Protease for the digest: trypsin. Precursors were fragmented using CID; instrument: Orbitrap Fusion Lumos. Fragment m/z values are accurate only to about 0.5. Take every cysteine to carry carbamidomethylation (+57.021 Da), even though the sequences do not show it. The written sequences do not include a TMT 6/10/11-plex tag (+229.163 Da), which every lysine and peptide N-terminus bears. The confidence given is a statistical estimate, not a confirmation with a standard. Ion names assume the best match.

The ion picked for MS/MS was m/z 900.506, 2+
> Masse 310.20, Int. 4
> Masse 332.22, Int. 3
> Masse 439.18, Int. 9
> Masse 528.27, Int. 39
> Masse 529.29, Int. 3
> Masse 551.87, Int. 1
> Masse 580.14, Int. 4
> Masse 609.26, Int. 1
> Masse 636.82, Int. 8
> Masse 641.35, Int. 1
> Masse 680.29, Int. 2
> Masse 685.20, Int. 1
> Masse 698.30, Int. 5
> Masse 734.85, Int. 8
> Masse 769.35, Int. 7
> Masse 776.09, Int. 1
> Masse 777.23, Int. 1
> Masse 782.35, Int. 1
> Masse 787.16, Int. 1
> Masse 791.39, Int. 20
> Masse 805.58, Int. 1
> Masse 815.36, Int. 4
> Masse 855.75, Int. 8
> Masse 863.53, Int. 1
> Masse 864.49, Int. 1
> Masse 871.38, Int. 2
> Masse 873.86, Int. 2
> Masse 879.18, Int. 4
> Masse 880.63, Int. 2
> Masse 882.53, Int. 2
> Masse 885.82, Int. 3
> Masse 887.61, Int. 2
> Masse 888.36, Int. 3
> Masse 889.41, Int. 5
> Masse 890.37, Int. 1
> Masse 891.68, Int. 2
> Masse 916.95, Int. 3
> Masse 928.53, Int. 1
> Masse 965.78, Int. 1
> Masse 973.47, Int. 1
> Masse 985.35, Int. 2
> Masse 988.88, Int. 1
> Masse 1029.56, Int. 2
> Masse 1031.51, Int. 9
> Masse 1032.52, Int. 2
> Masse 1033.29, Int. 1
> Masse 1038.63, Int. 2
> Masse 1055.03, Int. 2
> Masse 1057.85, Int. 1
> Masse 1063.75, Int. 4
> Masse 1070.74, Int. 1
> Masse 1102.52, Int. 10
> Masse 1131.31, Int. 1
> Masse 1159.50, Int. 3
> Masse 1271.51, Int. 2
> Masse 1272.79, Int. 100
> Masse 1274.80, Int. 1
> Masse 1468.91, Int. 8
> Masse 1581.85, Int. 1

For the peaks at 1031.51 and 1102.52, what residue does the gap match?
It works out to 71.01, which fits alanine (A) (residue mass 71.04).

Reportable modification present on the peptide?
None to report.

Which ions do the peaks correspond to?
332.22 [y(3)], 439.18 [b(2)-NH3], 528.27 [y(5)], 529.29 [y(5) iso1], 698.30 [y(7)], 769.35 [y(8)], 815.36 [b(5)], 1031.51 [b(7)], 1032.52 [b(7) iso1], 1102.52 [b(8)], 1159.50 [b(9)], 1272.79 [b(10)], 1468.91 [b(12)]

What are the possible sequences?
LIDMLSEAGLPVIEA
Confidence: almost certain

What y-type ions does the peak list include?
y3, y5, y7 and y8.

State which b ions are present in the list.
b5, b7, b8, b9, b10 and b12.

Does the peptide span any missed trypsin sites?
It has none.

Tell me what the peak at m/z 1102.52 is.
m/z: 1102.52 | Ion: b(8) | Description: the first 8 residues (LIDMLSEA), charge 1+